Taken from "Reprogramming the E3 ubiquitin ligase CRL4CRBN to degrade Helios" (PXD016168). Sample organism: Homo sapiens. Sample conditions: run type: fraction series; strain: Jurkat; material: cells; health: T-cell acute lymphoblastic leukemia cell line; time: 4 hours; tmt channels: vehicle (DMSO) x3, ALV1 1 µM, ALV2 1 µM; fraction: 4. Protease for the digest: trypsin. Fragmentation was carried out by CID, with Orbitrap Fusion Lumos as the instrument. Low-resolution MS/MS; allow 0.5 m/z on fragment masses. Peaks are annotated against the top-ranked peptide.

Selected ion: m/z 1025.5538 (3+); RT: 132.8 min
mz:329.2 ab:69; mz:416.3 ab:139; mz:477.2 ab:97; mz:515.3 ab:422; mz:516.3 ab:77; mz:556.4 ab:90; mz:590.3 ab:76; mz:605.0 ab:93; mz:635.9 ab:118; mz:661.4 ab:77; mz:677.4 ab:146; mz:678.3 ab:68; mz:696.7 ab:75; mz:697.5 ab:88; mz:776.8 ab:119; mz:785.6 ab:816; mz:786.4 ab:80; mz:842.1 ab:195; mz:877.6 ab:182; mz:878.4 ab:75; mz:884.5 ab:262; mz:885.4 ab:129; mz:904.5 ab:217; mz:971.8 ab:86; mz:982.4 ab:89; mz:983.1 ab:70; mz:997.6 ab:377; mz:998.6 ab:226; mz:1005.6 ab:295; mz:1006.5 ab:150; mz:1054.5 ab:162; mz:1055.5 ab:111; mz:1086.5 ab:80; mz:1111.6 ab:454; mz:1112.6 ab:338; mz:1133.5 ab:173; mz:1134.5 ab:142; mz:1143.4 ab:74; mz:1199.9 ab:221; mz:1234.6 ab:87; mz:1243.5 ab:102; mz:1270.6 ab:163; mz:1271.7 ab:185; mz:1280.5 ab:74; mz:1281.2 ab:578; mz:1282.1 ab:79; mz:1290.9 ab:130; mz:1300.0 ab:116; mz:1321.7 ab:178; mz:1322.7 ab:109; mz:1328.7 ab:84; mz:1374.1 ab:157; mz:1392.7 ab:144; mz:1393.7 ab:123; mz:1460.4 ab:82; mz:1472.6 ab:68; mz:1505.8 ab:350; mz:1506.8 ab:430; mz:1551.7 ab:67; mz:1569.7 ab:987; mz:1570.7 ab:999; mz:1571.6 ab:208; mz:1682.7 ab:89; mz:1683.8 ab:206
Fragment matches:
477.2,y5+
590.3,y6+ +I
677.4,y7+ +S
904.5,y10+ +GGL
1005.6,y11+ +T
1133.5,y12+ +Q
1270.6,y13+ +H
635.9,y13++
1472.6,y15+ +SD
1569.7,y16+ +P
785.6,y16++
1682.7,y17+ +L
842.1,y17++
877.6,y18++ +A
982.4,y20++ +PI
1280.5,y27++
1374.1,y29++ +SV
329.2,b1+ +(+229.16)-V
416.3,b2+ +S
515.3,b3+ +V
884.5,b7+
997.6,b8+ +I
1054.5,b9+ +G
1111.6,b10+ +G
556.4,b10++
605.0,b11++ +P
661.4,b12++ +I
1392.7,b13+ +A
1505.8,b14+ +L
971.8,b18++
1086.5,b20++ +QT
1143.4,b22++ +GG
1199.9,b23++ +L
1243.5,b24++ +S
1300.0,b25++ +I
1328.7,b26++ +G
1551.7,y16-H2O+
1271.7,y27-H2O++
776.8,y16-NH3++ or y16-H2O++
1234.6,b24-NH3++ or b24-H2O++
516.3,b3+ isotope
678.3,y7+ isotope
885.4,b7+ isotope
998.6,b8+ isotope
1006.5,y11+ isotope
1055.5,b9+ isotope
1112.6,b10+ isotope
1134.5,y12+ isotope
1393.7,b13+ isotope
1570.7,y16+ isotope
Candidate peptides:
  (+229.16)-VSVPSGQIGGPIALPSDHQTGGLSIGASSR (prob. 99%)
Elemental formula: C129[13C]4H221N38[15N]O44
Monoisotopic mass: 3073.6359 Da
Mass error: +1.2 ppm
Bonds covered: 21 of 29
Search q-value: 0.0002
Source protein: Ubinuclein-1 (UBN1, Q9NPG3)
Species: Homo sapiens
Observed mass: 3073.640 Da
Stretches of unproven order: P4-Q7, S16-D17, A27-R30